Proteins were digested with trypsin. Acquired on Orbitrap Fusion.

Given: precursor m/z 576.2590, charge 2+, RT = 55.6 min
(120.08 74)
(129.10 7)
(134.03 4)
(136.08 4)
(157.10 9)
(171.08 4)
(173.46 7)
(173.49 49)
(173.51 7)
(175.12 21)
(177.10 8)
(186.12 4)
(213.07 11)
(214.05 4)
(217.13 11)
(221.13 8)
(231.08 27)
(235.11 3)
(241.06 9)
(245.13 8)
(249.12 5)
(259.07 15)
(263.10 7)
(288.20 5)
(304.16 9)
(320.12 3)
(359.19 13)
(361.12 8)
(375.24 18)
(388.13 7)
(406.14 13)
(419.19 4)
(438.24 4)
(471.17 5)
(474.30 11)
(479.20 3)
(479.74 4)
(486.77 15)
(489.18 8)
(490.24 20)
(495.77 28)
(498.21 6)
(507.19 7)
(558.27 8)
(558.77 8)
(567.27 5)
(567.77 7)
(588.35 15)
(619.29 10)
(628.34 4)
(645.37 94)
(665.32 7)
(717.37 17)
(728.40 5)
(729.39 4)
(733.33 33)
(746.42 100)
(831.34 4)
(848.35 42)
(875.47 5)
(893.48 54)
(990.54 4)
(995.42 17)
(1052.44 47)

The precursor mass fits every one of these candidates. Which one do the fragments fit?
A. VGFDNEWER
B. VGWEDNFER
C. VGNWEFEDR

The answer is VGFDNEWER, option A. A count of matched b and y ions gives 11 for A, 7 for B and 7 for C.

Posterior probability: 0.99
Interpreted peaks: 175.12 y1, 490.24 y3, 619.29 y4, 733.33 y5, 995.42 y7, 498.21 y7(2+), 1052.44 y8, 157.10 b2, 304.16 b3, 419.19 b4, 848.35 b7, 831.34 b7-NH3, 129.10 a2, 320.12 int. GFD, 120.08 F immonium
Likely also present: C(cm)PFTGNVSIR [z=2] - 259.07 b2, 288.20 y2, 375.24 y3, 406.14 b3, 474.30 y4, 507.19 b4, 588.35 y5, 645.37 y6, 746.42 y7, 893.48 y8, 990.54 y9